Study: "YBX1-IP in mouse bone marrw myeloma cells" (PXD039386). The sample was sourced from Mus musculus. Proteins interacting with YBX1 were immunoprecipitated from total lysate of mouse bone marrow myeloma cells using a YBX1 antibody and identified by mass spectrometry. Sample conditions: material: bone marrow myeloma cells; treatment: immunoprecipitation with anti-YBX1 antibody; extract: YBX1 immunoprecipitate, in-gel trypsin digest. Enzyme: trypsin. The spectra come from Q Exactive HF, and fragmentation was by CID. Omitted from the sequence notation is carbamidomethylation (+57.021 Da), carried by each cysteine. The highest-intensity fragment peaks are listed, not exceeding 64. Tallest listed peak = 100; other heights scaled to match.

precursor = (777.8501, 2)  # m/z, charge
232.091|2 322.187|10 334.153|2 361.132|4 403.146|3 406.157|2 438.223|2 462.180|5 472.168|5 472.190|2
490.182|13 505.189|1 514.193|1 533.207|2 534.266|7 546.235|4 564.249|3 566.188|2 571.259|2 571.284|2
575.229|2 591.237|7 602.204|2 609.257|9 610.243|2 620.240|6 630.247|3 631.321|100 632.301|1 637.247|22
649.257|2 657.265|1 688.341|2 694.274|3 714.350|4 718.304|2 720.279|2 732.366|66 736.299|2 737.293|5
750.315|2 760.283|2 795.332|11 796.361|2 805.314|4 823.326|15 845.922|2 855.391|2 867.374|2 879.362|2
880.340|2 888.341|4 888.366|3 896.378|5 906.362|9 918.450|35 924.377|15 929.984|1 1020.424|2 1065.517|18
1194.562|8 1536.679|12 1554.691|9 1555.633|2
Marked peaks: 322.187 is y2 +FR, 534.266 is y4 +PD, 631.321 is y5 +P, 732.366 is y6 +T, 918.450 is y7 +W, 1065.517 is y8 +F, 1194.562 is y9 +E, 232.091 is b3 +SSG, 361.132 is b4 +E, 490.182 is b5 +E, 637.247 is b6 +F, 823.326 is b7 +W, 924.377 is b8 +T, 714.350 is y6-H2O, 472.168 is b5-H2O, 805.314 is b7-H2O, 906.362 is b8-H2O, 462.180 is a5, 609.257 is a6, 795.332 is a7, 896.378 is a8, 1554.691 is prec, 334.153 is int(FW), 403.146 is int(SGEE), 564.249 is int(EFWT)
Putative peptide: SSGEEFWTPPDFR (prob. 0.99)
PTMs: none
Mass error: +4.5 ppm
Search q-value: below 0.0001
From protein: RNA-binding protein 12B-B (Rbm12b2, Q66JV4)
Measured neutral mass: 1553.686 Da
Residues the ladder does not order: S1-G3, P10-D11, F12-R13